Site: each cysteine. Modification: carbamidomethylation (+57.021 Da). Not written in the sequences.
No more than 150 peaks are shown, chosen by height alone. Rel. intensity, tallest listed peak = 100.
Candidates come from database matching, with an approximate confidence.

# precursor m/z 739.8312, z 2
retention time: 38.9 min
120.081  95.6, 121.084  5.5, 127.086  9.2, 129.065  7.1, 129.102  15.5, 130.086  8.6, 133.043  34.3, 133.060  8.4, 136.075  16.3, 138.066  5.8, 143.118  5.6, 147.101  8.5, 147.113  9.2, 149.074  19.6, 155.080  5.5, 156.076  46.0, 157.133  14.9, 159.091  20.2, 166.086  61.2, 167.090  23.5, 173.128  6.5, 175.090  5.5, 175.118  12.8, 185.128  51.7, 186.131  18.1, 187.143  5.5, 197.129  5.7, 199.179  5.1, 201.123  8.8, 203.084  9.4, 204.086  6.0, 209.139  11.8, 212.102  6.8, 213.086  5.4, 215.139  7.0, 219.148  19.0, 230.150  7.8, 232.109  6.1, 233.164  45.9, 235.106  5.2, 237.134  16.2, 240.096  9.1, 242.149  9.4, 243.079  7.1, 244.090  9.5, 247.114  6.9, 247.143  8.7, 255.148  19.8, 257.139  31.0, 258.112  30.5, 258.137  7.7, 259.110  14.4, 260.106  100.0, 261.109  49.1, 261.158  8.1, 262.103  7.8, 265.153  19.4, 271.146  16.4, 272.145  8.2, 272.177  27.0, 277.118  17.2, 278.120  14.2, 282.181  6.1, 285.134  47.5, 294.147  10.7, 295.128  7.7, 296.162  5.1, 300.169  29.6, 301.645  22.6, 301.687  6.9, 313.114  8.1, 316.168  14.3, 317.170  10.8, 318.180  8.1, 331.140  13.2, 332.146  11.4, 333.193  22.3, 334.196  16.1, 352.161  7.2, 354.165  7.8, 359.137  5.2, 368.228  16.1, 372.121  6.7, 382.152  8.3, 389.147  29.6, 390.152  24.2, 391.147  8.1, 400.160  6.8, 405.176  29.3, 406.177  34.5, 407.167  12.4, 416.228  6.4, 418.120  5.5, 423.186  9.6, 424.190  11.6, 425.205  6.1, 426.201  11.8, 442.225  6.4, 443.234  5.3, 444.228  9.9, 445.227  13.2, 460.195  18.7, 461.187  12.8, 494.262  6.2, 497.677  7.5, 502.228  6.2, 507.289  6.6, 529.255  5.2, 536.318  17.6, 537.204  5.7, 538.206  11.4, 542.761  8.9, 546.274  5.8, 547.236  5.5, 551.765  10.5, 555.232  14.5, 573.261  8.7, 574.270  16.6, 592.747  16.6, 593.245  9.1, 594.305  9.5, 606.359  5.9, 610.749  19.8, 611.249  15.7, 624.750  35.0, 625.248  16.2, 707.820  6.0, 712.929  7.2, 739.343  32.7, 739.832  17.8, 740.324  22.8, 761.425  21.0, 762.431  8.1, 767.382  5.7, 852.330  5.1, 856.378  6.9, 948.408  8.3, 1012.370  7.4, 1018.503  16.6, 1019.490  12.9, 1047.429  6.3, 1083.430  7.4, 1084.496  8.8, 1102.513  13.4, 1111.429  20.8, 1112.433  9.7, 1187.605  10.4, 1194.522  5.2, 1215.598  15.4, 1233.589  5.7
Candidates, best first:
1) HFDFM(ox)GTCVHVL (prob. 50%)
2) anything else (prob. 50%)
Measured neutral mass: 1477.648 Da
Fragment ions: 120.081 imm(F), 121.084 imm(F) isotope, 133.043 imm(C(cam)), 257.139 a2+, 285.134 b2+, 368.228 y3+, 382.152 b3-H2O+, 400.160 b3+, 497.677 b8-H2O++, 624.750 b10++, 625.248 b10++ isotope, 739.832 parent++, 767.382 y7-H2O+, 852.330 b7+, 1012.370 b8+, 1047.429 b9-CH4SO+, 1083.430 a9+, 1111.429 b9+, 1112.433 b9+ isotope, 1194.522 y10+

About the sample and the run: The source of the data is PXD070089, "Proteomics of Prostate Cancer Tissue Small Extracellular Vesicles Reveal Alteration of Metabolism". Material from Mus musculus was analysed. Experimental condition: material: prostate tissue small extracellular vesicles; extract: ultracentrifugation with iodixanol density cushion. Protein cleavage by trypsin. For these measurements the instrument was Q Exactive HF and fragmentation was done by HCD.